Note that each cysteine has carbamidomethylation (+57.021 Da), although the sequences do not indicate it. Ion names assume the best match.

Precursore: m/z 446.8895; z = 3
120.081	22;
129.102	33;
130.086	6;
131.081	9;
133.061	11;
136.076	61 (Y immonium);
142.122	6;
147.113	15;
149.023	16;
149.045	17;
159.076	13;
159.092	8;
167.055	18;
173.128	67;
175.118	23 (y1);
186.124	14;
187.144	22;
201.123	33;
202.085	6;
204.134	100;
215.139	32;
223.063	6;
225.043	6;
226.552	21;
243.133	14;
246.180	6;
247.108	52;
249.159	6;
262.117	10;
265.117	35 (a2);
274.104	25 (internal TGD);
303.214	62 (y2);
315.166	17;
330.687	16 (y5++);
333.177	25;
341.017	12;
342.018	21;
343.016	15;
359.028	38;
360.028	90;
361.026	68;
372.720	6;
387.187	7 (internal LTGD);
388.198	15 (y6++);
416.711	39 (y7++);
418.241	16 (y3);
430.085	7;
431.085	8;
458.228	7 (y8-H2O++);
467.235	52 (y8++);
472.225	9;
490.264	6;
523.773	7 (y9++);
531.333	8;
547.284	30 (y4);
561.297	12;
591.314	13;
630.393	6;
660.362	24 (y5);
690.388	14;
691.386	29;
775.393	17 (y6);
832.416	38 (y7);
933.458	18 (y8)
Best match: EYLTGDLEDKR
ID confidence: 0.99
Mods: none | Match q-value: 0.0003 | Protein's organism: Fervidobacterium changbaicum | Observed mass: 1337.647 Da | Termini: one end was not made by the enzyme | Stretches of unproven order: E1-Y2

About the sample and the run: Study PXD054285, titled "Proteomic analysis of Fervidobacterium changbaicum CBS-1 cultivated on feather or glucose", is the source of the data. Sample origin: Fervidobacterium changbaicum. Conditions of this sample: strain: CBS-1; genome: CP026721. The protein sample was treated with trypsin for digestion. Spectra were acquired on Orbitrap Exploris 480.